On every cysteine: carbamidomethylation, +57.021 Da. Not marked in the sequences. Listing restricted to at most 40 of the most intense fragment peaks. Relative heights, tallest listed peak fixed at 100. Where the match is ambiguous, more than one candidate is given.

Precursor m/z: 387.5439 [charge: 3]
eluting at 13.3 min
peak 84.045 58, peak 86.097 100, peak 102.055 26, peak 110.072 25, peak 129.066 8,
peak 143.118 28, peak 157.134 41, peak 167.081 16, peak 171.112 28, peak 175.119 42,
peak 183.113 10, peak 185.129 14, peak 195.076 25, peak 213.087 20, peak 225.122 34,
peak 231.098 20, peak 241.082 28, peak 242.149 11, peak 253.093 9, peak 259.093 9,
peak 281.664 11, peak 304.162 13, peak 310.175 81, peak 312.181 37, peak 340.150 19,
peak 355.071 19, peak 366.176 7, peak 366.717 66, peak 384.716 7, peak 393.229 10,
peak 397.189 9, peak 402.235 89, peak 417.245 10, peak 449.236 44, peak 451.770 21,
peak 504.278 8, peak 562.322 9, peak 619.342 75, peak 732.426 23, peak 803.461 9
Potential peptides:
- EEVALGLHHR 0.99
Molecular formula: C50H81N17O15 | Error: +0.1 ppm | Explained intensity: 85% | Bonds covered: 8 of 9 | Organism: Homo sapiens | Precursor neutral mass: 1159.610 Da | Order taken from the database: none
Explained peaks:
Imm-E-H2O: 84.045
Imm-L/I: 86.097
a1: 102.055
Imm-H: 110.072
VA-CO internal: 143.118
AL-CO internal: 157.134
VA internal: 171.112
y1: 175.119
AL internal: 185.129
y3++: 225.122
a2: 231.098
b2-H2O: 241.082
ALG internal: 242.149
b2: 259.093
y4++: 281.664
y5++: 310.175
y2: 312.181
b3-H2O: 340.150
y6++: 366.717
y7++: 402.235
y3: 449.236
y8++: 451.770
y4: 562.322
y5: 619.342
y6: 732.426
y7: 803.461

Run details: Species sampled: Homo sapiens. Conditions of this sample: run type: fraction series; strain: Hep3B; material: cells; health: hepatocellular carcinoma; method: Q Exactive, data-dependent LC-MS/MS; fraction: fraction 22. MS2 fragmentation method: HCD.